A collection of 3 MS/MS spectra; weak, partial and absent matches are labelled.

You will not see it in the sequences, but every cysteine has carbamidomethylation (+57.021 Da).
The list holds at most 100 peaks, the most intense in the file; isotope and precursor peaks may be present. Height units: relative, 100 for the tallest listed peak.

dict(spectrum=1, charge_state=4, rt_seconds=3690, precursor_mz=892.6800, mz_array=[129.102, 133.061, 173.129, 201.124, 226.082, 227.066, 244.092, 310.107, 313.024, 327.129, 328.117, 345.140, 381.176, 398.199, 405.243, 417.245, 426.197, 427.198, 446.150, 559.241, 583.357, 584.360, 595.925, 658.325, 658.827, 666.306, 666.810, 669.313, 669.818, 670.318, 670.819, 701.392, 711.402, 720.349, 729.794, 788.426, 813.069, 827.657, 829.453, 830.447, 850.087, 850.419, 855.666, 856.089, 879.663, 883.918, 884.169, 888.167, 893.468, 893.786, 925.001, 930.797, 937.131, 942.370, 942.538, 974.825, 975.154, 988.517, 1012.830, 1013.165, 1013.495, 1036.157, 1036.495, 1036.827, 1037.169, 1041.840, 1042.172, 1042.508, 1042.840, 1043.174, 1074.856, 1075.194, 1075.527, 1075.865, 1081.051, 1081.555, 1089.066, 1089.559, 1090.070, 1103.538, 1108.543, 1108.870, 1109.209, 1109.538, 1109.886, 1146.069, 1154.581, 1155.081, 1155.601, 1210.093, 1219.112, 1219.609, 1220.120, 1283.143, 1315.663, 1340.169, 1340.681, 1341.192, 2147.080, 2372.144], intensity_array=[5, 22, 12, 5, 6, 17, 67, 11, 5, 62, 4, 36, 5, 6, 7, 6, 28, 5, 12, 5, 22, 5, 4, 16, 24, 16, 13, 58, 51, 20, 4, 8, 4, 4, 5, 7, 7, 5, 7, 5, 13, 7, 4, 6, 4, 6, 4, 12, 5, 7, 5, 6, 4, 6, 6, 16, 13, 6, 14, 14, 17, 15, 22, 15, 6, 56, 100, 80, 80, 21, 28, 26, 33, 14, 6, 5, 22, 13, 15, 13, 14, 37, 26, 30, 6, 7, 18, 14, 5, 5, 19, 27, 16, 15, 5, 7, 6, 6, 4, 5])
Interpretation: DQTVSDNELQEMSNQGSKYVNKEIQNAVNGVK via the M+1 peak
ID confidence: fair
Next best: DQTVSDN(+0.98)ELQEMSNQGSKYVNKEIQNAVNGVK [speculative]
Protein match: Clusterin (CLU, P10909); Measured neutral mass: 3566.691 Da (M+1 peak)
Peak annotations under the best match:
mz,ion
417.245,y4
701.392,y7
829.453,y8
942.538,y9
788.426,y14++
988.517,y18++
1089.066,y20++
1154.581,y21++
1219.112,y22++
813.069,y22+++
1283.143,y23++
1012.830,y27+++
1041.840,y28+++
1074.856,y29+++
1108.543,y30+++
244.092,b2
345.140,b3
129.102,y1-H2O
1146.069,y21-NH3++
1210.093,y22-H2O++
226.082,b2-H2O
227.066,b2-NH3
327.129,b3-H2O
328.117,b3-NH3
426.197,b4-H2O
888.167,prec-NH3++++
173.129,internal TV-CO
201.124,internal TV
446.150,internal SDNE
427.198,b4-H2O isotope
1013.165,y27+++ isotope
1013.495,y27+++ 2nd isotope
1042.172,y28+++ isotope
1042.508,y28+++ 2nd isotope
1042.840,y28+++ 3rd isotope
1075.194,y29+++ isotope
1075.527,y29+++ 2nd isotope
1075.865,y29+++ 3rd isotope
1089.559,y20++ isotope
1090.070,y20++ 2nd isotope
1108.870,y30+++ isotope
1109.209,y30+++ 2nd isotope
1109.538,y30+++ 3rd isotope
1155.081,y21++ isotope
1219.609,y22++ isotope
1220.120,y22++ 2nd isotope

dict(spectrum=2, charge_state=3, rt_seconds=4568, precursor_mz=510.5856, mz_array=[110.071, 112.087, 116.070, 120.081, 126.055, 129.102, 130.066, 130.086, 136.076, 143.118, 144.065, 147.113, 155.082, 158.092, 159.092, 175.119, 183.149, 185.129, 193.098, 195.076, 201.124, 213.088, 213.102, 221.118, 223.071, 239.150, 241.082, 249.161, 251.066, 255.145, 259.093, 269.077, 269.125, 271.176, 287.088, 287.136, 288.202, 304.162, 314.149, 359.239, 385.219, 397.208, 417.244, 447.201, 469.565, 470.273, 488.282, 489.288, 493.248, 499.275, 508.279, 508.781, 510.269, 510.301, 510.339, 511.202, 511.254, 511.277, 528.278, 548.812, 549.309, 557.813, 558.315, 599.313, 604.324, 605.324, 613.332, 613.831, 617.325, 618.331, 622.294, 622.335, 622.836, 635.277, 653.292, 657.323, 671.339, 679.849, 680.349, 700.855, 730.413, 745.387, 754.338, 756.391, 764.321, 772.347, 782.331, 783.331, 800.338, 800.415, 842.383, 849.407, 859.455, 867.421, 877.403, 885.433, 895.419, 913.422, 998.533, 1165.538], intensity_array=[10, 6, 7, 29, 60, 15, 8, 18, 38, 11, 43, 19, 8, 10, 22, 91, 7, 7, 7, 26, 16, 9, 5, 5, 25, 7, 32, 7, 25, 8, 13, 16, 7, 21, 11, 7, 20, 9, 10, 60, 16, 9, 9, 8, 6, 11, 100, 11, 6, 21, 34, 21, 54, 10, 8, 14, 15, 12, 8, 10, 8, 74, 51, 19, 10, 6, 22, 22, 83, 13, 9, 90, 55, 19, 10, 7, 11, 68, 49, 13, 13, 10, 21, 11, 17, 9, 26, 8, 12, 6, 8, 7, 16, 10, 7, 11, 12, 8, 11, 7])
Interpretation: (+42.01)-EDEVRELEEALR
ID confidence: firm
PTMs: acetylation on the N-terminus; Protein match: Synemin (SYNM, O15061); Measured neutral mass: 1528.735 Da
Peak annotations:
mz,ion
175.119,y1
288.202,y2
359.239,y3
488.282,y4
617.325,y5
730.413,y6
859.455,y7
508.279,y8++
557.813,y9++
622.335,y10++
679.849,y11++
287.088,b2
800.338,b6
913.422,b7
158.092,y1-NH3
271.176,y2-NH3
470.273,y4-H2O
599.313,y5-H2O
998.533,y8-NH3
499.275,y8-H2O++
548.812,y9-H2O++
613.332,y10-H2O++
671.339,y11-NH3++
269.077,b2-H2O
653.292,b5-H2O
782.331,b6-H2O
895.419,b7-H2O
144.065,a1
259.093,a2
772.347,a6
885.433,a7
185.129,internal AL
385.219,internal EVR
528.278,internal RELE
112.087,imm. R-NH3
489.288,y4 isotope
508.781,y8++ isotope
549.309,y9-H2O++ isotope
558.315,y9++ isotope
613.831,y10-H2O++ isotope
618.331,y5 isotope
622.836,y10++ isotope
680.349,y11++ isotope
783.331,b6-H2O isotope

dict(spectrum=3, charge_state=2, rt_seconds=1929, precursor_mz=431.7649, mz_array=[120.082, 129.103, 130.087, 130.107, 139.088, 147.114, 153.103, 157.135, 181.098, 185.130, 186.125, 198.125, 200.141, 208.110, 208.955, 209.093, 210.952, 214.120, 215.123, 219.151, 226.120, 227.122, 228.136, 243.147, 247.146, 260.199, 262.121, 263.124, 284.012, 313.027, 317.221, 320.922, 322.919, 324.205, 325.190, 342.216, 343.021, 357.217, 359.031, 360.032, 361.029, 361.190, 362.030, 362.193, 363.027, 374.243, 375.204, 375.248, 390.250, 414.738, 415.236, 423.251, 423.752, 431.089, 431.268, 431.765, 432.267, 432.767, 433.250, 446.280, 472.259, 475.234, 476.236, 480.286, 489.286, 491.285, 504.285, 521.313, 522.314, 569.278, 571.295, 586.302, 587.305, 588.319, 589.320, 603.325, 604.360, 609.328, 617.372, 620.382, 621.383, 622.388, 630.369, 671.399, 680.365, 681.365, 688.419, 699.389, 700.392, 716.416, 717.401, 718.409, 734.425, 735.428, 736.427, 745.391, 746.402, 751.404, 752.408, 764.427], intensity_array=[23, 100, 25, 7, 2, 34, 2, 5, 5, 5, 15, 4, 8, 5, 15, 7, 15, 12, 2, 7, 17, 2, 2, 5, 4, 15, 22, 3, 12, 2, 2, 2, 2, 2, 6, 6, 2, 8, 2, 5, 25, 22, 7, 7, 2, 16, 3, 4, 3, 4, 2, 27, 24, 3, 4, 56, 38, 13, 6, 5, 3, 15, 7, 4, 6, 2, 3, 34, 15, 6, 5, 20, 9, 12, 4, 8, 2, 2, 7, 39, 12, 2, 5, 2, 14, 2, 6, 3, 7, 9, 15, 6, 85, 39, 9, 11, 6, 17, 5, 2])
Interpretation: KNVFNIK
ID confidence: firm
PTMs: none; Protein match: Tigger transposable element-derived protein 4 (TIGD4, Q8IY51); Measured neutral mass: 861.515 Da
Peak annotations:
mz,ion
147.114,y1
260.199,y2
374.243,y3
521.313,y4
620.382,y5
734.425,y6
243.147,b2
342.216,b3
489.286,b4
603.325,b5
716.416,b6
129.103,y1-H2O
130.087,y1-NH3
357.217,y3-NH3
504.285,y4-NH3
717.401,y6-NH3
226.120,b2-NH3
324.205,b3-H2O
325.190,b3-NH3
472.259,b4-NH3
586.302,b5-NH3
699.389,b6-NH3
688.419,a6
423.251,prec-NH3++
431.765,prec++
186.125,internal NV-CO
200.141,internal NI-CO
214.120,internal NV
219.151,internal VF-CO
228.136,internal NI
247.146,internal VF
262.121,internal FN
361.190,internal NVF
375.204,internal FNI
475.234,internal NVFN
120.082,imm. F
130.107,y1-H2O isotope
215.123,internal NV isotope
227.122,b2-NH3 isotope
263.124,internal FN isotope
362.193,internal NVF isotope
375.248,y3 isotope
423.752,prec-NH3++ isotope
432.267,prec++ isotope
432.767,prec++ 2nd isotope
476.236,internal NVFN isotope
522.314,y4 isotope
587.305,b5-NH3 isotope
621.383,y5 isotope
622.388,y5 2nd isotope
718.409,y6-NH3 isotope
735.428,y6 isotope
736.427,y6 2nd isotope

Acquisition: Biological source: Homo sapiens. Fragmented using HCD.